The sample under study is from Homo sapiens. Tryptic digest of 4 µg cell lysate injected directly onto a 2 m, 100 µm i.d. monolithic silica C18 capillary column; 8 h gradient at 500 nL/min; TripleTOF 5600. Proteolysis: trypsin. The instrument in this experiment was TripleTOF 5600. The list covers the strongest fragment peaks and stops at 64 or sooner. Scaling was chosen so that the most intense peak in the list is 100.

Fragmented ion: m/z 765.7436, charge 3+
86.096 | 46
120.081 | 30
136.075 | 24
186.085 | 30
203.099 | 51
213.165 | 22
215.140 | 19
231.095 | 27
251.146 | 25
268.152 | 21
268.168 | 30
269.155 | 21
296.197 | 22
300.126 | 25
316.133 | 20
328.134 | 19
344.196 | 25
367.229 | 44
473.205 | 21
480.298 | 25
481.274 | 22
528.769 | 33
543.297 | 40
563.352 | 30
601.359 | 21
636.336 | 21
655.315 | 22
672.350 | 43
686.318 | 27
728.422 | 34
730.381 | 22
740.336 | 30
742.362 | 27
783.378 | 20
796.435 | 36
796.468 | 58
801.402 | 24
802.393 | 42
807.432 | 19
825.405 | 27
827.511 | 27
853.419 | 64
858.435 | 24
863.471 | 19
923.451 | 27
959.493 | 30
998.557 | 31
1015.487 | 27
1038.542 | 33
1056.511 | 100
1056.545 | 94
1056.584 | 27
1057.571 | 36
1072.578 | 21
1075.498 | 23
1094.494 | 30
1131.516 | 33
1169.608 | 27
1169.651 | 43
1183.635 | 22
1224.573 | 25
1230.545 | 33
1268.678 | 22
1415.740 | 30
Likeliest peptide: ANNPGIVLTFVLPTEQFHLGK, fairly confident
Modifications: none | Calculated mass: 2294.2423 Da | Mass error: -14.5 ppm | Backbone bonds with an ion: 8 of 20 | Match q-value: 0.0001 | Protein match: Probable ATP-dependent RNA helicase DDX56 (DDX56, Q9NY93) | Taxon: Homo sapiens | Order not shown by the fragments: A1-N2, P4-T9, E15-K21
Peaks accounted for:
86.096 | 46 L/I immonium
120.081 | 30 F immonium
136.075 | 24 none
186.085 | 30 b(2)
203.099 | 51 none
213.165 | 22 none
215.140 | 19 none
231.095 | 27 none
251.146 | 25 none
268.152 | 21 none
268.168 | 30 none
269.155 | 21 none
296.197 | 22 none
300.126 | 25 b(3)
316.133 | 20 none
328.134 | 19 none
344.196 | 25 none
367.229 | 44 internal PGIV
473.205 | 21 none
480.298 | 25 none
481.274 | 22 none
528.769 | 33 y(9)^2+
543.297 | 40 none
563.352 | 30 none
601.359 | 21 none
636.336 | 21 none
655.315 | 22 none
672.350 | 43 none
686.318 | 27 none
728.422 | 34 none
730.381 | 22 none
740.336 | 30 none
742.362 | 27 none
783.378 | 20 none
796.435 | 36 none
796.468 | 58 none
801.402 | 24 none
802.393 | 42 none
807.432 | 19 none
825.405 | 27 none
827.511 | 27 none
853.419 | 64 none
858.435 | 24 y(7)
863.471 | 19 none
923.451 | 27 none
959.493 | 30 y(8)
998.557 | 31 y(18)^2+
1015.487 | 27 none
1038.542 | 33 y(9)-18
1056.511 | 100 none
1056.545 | 94 y(9)
1056.584 | 27 none
1057.571 | 36 none
1072.578 | 21 none
1075.498 | 23 none
1094.494 | 30 none
1131.516 | 33 none
1169.608 | 27 y(10)
1169.651 | 43 none
1183.635 | 22 none
1224.573 | 25 none
1230.545 | 33 none
1268.678 | 22 y(11)
1415.740 | 30 y(12)